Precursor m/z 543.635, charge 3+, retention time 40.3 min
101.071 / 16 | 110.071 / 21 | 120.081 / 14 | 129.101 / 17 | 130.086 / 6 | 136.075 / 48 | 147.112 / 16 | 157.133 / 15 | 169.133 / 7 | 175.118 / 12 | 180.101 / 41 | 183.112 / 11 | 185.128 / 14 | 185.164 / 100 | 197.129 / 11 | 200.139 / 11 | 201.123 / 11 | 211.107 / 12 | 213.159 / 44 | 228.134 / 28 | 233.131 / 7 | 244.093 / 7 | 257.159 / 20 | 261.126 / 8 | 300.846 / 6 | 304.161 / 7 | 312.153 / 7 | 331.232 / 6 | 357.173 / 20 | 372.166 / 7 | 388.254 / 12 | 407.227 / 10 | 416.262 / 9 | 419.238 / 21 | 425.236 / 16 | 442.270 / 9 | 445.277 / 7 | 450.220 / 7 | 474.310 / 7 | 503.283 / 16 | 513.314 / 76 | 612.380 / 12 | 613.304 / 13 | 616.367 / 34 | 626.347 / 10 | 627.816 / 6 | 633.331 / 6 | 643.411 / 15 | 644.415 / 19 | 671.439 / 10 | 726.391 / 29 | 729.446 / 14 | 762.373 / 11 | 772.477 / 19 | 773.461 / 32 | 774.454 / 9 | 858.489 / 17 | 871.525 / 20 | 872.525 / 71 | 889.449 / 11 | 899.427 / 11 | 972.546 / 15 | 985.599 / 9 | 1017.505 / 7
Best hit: YAHLGALYQVPAGLR
Est. probability: 99%
Next best: none
Elemental formula: C76H117N21O19
Calculated monoisotopic mass: 1627.8835 Da
Matched intensity: 25%
Bond coverage: 8 of 14
Observed mass: 1627.883 Da
Peak labels: 513.314 -> y5; 136.075 -> immonium Y; 726.391 -> b7; 110.071 -> immonium H; 257.159 -> y5 2+; 101.071 -> immonium Q; 613.304 -> b6; 175.118 -> y1; 612.380 -> y6; 889.449 -> b8; 416.262 -> y4; 1017.505 -> b9; 372.166 -> b3
Looks chimeric with: LM(ox)LANGLHEVDFPR [z=3] - 261.126 -> b2; 419.238 -> y3; 633.331 -> y5; 762.373 -> y6; 899.427 -> y7

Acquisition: The protein sample was treated with trypsin for digestion. Acquired on Q Exactive HF.